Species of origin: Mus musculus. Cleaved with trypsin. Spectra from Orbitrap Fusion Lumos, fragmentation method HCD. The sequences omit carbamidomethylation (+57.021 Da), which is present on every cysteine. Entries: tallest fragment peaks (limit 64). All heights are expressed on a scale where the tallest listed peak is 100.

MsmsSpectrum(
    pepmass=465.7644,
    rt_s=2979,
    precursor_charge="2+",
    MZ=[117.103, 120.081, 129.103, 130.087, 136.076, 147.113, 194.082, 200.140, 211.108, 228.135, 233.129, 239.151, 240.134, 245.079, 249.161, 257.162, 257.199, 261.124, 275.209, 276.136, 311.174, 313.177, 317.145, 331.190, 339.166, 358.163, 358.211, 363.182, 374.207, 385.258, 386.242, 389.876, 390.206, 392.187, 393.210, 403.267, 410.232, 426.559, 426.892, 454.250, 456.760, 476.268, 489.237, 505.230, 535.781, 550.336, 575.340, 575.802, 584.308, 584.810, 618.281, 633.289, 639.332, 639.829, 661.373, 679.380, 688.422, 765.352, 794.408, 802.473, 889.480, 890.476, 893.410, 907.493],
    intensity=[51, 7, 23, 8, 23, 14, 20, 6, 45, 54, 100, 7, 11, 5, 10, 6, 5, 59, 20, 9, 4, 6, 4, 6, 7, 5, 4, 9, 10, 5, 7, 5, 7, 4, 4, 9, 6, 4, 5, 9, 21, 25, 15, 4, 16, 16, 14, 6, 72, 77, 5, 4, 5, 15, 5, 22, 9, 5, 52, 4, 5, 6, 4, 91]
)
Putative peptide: QNLVIMGR, probability 90%
Monoisotopic mass: 929.5117 Da
Precursor error: +2.8 ppm
Explained intensity: 10%
Cleavages seen: 5 of 7
Species: Mus musculus
Observed mass: 929.514 Da
Ion assignments: 339.166: b3-NH3, 363.182: y3, 456.760: precursor-H2O^2, 476.268: y4, 550.336: b5-H2O, 575.340: y5, 688.422: y6, 802.473: y7